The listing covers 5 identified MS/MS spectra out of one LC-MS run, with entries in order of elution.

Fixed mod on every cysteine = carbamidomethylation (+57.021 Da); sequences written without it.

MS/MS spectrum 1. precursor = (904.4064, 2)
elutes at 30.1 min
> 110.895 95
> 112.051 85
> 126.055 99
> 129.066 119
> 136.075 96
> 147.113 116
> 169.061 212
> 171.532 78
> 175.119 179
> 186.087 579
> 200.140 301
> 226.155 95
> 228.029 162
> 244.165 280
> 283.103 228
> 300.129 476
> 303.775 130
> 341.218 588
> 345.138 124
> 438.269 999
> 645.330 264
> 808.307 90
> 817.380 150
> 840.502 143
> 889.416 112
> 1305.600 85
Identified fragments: 147.113 is y1 | 244.165 is y2 | 341.218 is y3 | 438.269 is y4 | 186.087 is b2 | 300.129 is b3 | 226.155 is y2-H2O | 169.061 is b2-NH3 | 283.103 is b3-NH3 | 136.075 is immonium Y
Likeliest peptide: GQNIYNCDYNQPPPK
Est. probability: 90%
Modified residues: only the fixed ones | Explained intensity: 62% | Taxon: Drosophila melanogaster

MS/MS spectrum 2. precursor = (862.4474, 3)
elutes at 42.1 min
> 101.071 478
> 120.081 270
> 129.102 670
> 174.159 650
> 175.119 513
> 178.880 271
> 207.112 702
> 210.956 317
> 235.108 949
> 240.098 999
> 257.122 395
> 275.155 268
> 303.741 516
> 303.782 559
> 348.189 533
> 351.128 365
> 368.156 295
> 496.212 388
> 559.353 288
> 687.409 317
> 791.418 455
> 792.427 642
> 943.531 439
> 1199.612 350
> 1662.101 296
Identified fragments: 175.119 is y1 | 559.353 is y5 | 687.409 is y6 | 943.531 is y8 | 792.427 is y13^2+ | 235.108 is b2 | 348.189 is b3 | 207.112 is a2 | 101.071 is immonium Q | 120.081 is immonium F
Likeliest peptide: SFLAAQQQQQQQQQQQQTGILR
Est. probability: 90%
Modified residues: none | Explained intensity: 43% | Taxon: Drosophila melanogaster

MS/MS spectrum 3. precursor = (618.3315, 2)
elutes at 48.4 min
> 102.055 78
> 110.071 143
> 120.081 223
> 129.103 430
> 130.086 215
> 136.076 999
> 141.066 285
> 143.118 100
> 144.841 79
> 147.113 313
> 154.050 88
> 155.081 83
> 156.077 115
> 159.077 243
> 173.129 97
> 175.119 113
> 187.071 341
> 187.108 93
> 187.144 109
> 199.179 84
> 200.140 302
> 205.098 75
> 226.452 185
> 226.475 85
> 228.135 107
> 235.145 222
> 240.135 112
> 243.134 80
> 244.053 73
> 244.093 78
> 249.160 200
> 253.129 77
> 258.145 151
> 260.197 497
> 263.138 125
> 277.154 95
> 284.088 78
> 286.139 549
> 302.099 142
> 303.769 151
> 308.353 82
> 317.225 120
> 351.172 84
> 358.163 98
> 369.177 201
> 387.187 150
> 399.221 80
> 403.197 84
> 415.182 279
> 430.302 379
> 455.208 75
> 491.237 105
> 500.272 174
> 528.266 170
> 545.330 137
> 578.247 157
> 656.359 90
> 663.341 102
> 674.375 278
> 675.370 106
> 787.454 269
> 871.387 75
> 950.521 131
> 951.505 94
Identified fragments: 147.113 is y1 | 260.197 is y2 | 430.302 is y4 | 545.330 is y5 | 674.375 is y6 | 787.454 is y7 | 950.521 is y8 | 187.071 is b2 | 286.139 is b3 | 129.103 is y1-H2O | 130.086 is y1-NH3 | 656.359 is y6-H2O | 159.077 is a2 | 258.145 is a3 | 235.145 is int VY-CO | 243.134 is int IE | 249.160 is int YI-CO | 263.138 is int VY | 277.154 is int YI | 284.088 is int EDG-H2O | 302.099 is int EDG | 358.163 is int IED | 399.221 is int DGII | 415.182 is int IEDG | 102.055 is immonium E | 136.076 is immonium Y
Likeliest peptide: ADVYIEDGIIK
Est. probability: 99%
Modified residues: none | Explained intensity: 58%

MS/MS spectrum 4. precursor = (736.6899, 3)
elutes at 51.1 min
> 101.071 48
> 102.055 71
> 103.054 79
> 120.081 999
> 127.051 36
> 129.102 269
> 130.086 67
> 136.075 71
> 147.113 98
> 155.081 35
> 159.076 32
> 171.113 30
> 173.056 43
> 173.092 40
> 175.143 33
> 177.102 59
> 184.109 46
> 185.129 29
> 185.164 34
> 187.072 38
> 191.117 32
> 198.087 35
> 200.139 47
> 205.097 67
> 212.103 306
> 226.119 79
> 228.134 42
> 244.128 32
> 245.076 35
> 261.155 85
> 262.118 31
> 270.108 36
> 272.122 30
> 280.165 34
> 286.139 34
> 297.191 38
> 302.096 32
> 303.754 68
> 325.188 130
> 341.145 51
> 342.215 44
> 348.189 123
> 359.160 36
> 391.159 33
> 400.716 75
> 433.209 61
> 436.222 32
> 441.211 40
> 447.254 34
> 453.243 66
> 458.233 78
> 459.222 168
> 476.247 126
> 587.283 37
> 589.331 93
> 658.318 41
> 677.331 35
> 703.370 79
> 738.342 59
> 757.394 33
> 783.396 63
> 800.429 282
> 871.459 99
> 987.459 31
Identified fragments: 147.113 is y1 | 261.155 is y2 | 348.189 is y3 | 476.247 is y4 | 589.331 is y5 | 703.370 is y6 | 800.429 is y7 | 400.716 is y7^2+ | 871.459 is y8 | 205.097 is b2 | 433.209 is b4 | 129.102 is y1-H2O | 130.086 is y1-NH3 | 244.128 is y2-NH3 | 458.233 is y4-H2O | 459.222 is y4-NH3 | 783.396 is y7-NH3 | 587.283 is b6-H2O | 658.318 is b7-H2O | 757.394 is b8-H2O | 177.102 is a2 | 155.081 is int AT-H2O | 159.076 is int DA-CO | 171.113 is int GL | 173.056 is int GD | 173.092 is int AT | 184.109 is int PN-CO | 187.072 is int DA | 200.139 is int NI-CO | 212.103 is int PN | 228.134 is int NI | 245.076 is int DE | 262.118 is int GGF | 272.122 is int VGD | 286.139 is int GLD | 302.096 is int GDE | 325.188 is int PNI | 391.159 is int EGGF | 453.243 is int PNIQ | 101.071 is immonium Q | 102.055 is immonium E | 120.081 is immonium F
Likeliest peptide: FGLDATAVGDEGGFAPNIQSNK
Est. probability: 90%
Modified residues: none | Explained intensity: 81% | Taxon: Drosophila melanogaster

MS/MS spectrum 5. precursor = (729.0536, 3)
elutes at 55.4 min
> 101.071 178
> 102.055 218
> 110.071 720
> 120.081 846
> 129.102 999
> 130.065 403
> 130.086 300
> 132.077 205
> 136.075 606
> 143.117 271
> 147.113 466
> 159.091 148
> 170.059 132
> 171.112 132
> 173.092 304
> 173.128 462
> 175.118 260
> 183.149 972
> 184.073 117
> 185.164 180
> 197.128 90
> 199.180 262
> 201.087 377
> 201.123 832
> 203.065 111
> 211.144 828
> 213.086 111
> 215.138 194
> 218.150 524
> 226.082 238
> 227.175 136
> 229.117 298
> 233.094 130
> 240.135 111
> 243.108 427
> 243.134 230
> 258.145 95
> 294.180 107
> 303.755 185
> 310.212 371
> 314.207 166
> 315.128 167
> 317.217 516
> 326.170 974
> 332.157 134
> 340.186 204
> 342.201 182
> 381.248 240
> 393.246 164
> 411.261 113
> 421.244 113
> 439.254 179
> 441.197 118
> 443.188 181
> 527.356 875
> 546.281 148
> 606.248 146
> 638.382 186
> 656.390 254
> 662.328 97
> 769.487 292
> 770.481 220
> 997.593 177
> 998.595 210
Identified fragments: 147.113 is y1 | 218.150 is y2 | 317.217 is y3 | 527.356 is y5 | 656.390 is y6 | 769.487 is y7 | 997.593 is y9 | 201.087 is b2 | 315.128 is b3 | 443.188 is b4 | 606.248 is b5 | 129.102 is y1-H2O | 130.086 is y1-NH3 | 201.123 is y2-NH3 | 638.382 is y6-H2O | 173.092 is a2 | 240.135 is int GLS-H2O | 258.145 is int GLS | 310.212 is int PIV | 326.170 is int DPL | 340.186 is int IEP | 342.201 is int LDI | 381.248 is int PIVA | 439.254 is int PLDI | 441.197 is int DPLD | 101.071 is immonium Q | 102.055 is immonium E | 136.075 is immonium Y | 998.595 is y9 isotope
Likeliest peptide: AENQYGLSDPLDIIEPIVAK
Est. probability: 99%
Modified residues: none | Explained intensity: 52% | Taxon: Drosophila melanogaster

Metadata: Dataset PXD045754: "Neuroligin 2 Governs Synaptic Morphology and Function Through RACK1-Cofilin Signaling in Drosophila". Sample origin: Drosophila melanogaster. Experimental condition: extract: affinity pull-down. The digestion used trypsin. Mass spectrometer: Q Exactive. Fragmentation method: HCD.